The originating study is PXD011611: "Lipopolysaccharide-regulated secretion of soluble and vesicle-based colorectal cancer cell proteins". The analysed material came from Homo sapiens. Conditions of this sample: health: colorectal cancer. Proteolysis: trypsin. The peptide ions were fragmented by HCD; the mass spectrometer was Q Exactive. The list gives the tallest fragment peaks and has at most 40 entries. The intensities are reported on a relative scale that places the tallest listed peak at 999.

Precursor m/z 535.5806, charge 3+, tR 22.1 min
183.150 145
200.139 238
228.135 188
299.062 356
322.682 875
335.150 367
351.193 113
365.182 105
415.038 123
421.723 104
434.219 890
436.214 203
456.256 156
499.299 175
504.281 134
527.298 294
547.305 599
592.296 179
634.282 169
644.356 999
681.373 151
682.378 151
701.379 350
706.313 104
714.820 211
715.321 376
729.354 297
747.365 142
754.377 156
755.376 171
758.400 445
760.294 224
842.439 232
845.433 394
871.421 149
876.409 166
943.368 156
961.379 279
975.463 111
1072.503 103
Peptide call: KNAC[Carbamidomethyl]NGDSGGPLVC[Carbamidomethyl]R, near certain
Modifications: carbamidomethylation on C4 and carbamidomethylation on C14
Bonds covered: 7 of 14
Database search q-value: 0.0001
Source protein: Kallikrein-7 (KLK7, P49862)
Location: 198-212
Neutral mass: 1603.720 Da
Residues whose order the peaks leave open: K1-D7, C14-R15
Peak identities:
| m/z | ion |
|---|---|
| 335.150 | y2 |
| 434.219 | y3 |
| 547.305 | y4 |
| 644.356 | y5 |
| 322.682 | y5++ |
| 701.379 | y6 |
| 351.193 | y6++ |
| 758.400 | y7 |
| 845.433 | y8 |
| 961.379 | b10 |
| 943.368 | b10-H2O |